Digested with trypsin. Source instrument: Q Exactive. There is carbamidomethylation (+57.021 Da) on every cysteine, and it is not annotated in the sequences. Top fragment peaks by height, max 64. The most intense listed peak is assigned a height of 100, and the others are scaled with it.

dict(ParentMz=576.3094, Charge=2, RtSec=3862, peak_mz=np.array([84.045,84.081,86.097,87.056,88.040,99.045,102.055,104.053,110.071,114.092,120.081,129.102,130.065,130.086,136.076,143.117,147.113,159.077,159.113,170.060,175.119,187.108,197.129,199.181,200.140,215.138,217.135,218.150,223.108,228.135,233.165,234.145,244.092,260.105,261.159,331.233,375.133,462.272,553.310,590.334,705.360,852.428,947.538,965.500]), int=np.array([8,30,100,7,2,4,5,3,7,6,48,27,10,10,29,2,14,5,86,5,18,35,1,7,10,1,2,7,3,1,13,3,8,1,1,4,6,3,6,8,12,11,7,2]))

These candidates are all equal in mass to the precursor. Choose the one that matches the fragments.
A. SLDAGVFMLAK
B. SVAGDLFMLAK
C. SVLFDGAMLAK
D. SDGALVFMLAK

The answer is C.

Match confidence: almost certain, 99%
Assigned peaks: {"y1": 147.113, "y2": 218.150, "y3": 331.233, "y4": 462.272, "y6": 590.334, "y7": 705.360, "y8": 852.428, "b2": 187.108, "y1-H2O": 129.102, "y1-NH3": 130.086, "y2-H2O": 200.140, "a2": 159.113, "internal-LF-CO": 233.165, "internal-DGA": 244.092, "internal-GAM": 260.105, "internal-LF": 261.159, "internal-DGAM": 375.133, "K-NH3 immonium": 84.081, "L/I immonium": 86.097, "D immonium": 88.040, "M immonium": 104.053, "F immonium": 120.081}